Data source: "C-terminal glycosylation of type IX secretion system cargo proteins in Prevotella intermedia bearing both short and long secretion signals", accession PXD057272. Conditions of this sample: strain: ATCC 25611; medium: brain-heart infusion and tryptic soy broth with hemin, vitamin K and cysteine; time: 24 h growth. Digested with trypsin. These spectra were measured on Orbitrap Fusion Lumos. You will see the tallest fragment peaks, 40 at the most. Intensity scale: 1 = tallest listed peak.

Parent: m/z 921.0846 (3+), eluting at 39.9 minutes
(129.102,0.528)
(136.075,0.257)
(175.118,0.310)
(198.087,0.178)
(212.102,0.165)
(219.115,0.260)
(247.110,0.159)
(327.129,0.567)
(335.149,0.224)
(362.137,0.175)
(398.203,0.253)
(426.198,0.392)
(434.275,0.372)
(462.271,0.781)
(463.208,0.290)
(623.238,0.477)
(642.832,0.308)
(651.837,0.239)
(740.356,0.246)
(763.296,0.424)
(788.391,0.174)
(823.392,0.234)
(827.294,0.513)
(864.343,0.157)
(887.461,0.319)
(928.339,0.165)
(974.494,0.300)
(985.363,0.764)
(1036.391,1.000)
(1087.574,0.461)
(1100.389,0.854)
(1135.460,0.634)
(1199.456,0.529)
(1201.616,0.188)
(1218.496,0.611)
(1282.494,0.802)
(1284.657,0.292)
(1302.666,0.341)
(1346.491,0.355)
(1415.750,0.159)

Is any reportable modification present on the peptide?
Yes. The peptide carries the following: oxidation on M14, oxidation on M20, carbamidomethylation on C21 and carbamidomethylation on C24.

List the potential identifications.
{"KYGIPNDVSLNTIM(ox)VDGTGM(ox)C(cam)GAC(cam)R": "99%"}

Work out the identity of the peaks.
136.075 [Imm-Y], 175.118 [y1], 212.102 [internal PN], 219.115 [internal M(ox)V-CO], 247.110 [internal M(ox)V], 327.129 [internal PND], 335.149 [y2], 362.137 [internal M(ox)VD], 426.198 [internal PNDV], 434.275 [a4], 462.271 [b4], 463.208 [y4], 623.238 [y5], 642.832 [b12-H2O++], 651.837 [b12++], 763.296 [y7-CH4SO], 788.391 [b7], 827.294 [y7], 864.343 [y8-CH4SO], 887.461 [b8], 928.339 [y8], 974.494 [b9], 985.363 [y9], 1036.391 [y10-CH4SO], 1087.574 [b10], 1100.389 [y10], 1135.460 [y11-CH4SO], 1199.456 [y11], 1201.616 [b11], 1282.494 [y12-CH4SO], 1284.657 [b12-H2O], 1302.666 [b12], 1346.491 [y12], 1415.750 [b13]

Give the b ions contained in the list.
b4, b7, b8, b9, b10, b11, b12 and b13.

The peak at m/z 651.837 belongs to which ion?
Peak m/z 651.837 -> b12++: the first 12 residues (KYGIPNDVSLNT), charge 2+.

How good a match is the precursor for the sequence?
Theory gives m/z 921.0853; the error is then -0.7 ppm.

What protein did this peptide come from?
Glutamate synthase (NADPH), homotetrameric (gltA, A0A2M8M717), residues 201 to 225 (not unique: other genes encoding it, 3).